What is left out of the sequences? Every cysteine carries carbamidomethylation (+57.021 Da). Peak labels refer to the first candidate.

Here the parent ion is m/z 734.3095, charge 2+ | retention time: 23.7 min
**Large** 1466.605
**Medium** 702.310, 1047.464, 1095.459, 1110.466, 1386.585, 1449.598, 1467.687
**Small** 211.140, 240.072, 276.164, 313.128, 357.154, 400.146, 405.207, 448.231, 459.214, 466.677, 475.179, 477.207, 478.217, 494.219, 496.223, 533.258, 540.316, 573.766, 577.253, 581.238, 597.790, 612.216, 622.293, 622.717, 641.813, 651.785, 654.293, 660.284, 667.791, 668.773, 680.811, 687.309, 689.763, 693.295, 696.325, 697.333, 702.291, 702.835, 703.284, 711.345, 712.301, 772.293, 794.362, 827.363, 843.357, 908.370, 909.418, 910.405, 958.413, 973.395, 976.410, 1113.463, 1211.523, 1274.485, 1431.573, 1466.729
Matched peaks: 276.164 y2, 405.207 y3, 533.258 y4, 696.325 y5, 843.357 y6, 654.293 y10^2, 357.154 b3, 494.219 b4, 313.128 b5^2, 772.293 b6, 910.405 y7-CH4SO, 1047.464 y8-CH4SO, 622.293 y10-CH4SO^2, 702.310 precursor-CH4SO^2
Best hit: CPVHMM[Oxidation]YQETR (45%); else CPVHM[Oxidation]MYQETR (45%)
The peaks do not settle the modification site.
Protein match: Antithrombin-III (serpinc1, A0A8D0D527); Location: 262-272; Precursor neutral mass: 1466.604 Da

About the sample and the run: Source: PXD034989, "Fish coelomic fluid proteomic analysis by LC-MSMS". For digestion, trypsin was used. Data acquired on timsTOF Pro.